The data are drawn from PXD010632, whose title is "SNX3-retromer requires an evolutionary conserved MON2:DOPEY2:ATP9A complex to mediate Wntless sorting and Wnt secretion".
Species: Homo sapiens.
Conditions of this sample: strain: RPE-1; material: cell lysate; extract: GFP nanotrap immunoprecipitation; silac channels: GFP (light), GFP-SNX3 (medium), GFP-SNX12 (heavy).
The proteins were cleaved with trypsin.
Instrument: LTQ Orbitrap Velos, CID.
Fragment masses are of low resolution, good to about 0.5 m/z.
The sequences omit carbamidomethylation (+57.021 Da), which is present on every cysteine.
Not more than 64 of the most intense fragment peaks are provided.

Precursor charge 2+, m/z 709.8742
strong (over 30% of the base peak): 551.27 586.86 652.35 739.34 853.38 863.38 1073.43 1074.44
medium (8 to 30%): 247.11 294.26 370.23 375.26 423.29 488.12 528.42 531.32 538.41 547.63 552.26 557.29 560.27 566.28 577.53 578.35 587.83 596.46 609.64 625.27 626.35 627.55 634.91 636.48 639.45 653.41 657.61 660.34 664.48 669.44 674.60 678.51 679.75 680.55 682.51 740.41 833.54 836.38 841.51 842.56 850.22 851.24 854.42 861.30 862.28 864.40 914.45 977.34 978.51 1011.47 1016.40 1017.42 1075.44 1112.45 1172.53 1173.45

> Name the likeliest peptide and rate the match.
VFVGYNSTGAELR(+6.02) (99%)

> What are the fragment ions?
b2 247.11; y2 294.26; y7^2+ 370.23; a4 375.26; y3 423.29; y5 551.27; y5 iso1 552.26; b5 566.28; y11^2+ 586.86; y6 652.35; y6 iso1 653.41; y12^2+ 660.34; y7 739.34; y7 iso1 740.41; y8-17 836.38; y8 853.38; y8 iso1 854.42; y9 1016.40; y9 iso1 1017.42; y10 1073.43; y10 iso1 1074.44; y11 1172.53; y11 iso1 1173.45

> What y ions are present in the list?
y2, y3, y5, y6, y7, y8, y9, y10, y11 and y12.

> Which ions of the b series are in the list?
b2 and b5.

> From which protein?
Synaptotagmin-1 (SYT1, P21579), residues 377 to 389.

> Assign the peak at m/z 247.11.
The peak at m/z 247.11 is b2: the first 2 residues (VF), charge 1+.